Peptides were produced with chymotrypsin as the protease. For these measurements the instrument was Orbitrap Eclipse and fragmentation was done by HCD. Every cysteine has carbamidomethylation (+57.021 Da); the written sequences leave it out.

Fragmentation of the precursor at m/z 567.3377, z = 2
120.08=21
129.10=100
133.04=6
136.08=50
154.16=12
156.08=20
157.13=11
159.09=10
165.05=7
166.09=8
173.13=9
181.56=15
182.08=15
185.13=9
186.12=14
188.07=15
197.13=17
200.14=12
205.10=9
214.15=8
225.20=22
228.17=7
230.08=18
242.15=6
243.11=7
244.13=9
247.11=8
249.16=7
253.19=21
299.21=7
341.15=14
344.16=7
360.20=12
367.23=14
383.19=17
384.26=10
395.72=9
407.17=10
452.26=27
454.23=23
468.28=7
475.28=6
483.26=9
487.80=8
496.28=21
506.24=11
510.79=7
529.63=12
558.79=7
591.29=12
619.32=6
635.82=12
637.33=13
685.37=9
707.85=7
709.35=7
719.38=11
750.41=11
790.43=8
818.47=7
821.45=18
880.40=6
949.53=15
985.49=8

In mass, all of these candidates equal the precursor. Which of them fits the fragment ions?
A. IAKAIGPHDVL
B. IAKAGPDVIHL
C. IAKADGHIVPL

Result: A, IAKAIGPHDVL. Matching b and y ions: 9 for A, 7 for B and 7 for C.

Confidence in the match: confident
Peaks accounted for: 157.13 is a2, 185.13 is b2, 367.23 is b4-NH3, 384.26 is b4, 452.26 is b9++, 475.28 is y9++, 483.26 is y4, 510.79 is y10++, 619.32 is y6-H2O, 637.33 is y6, 750.41 is y7, 821.45 is y8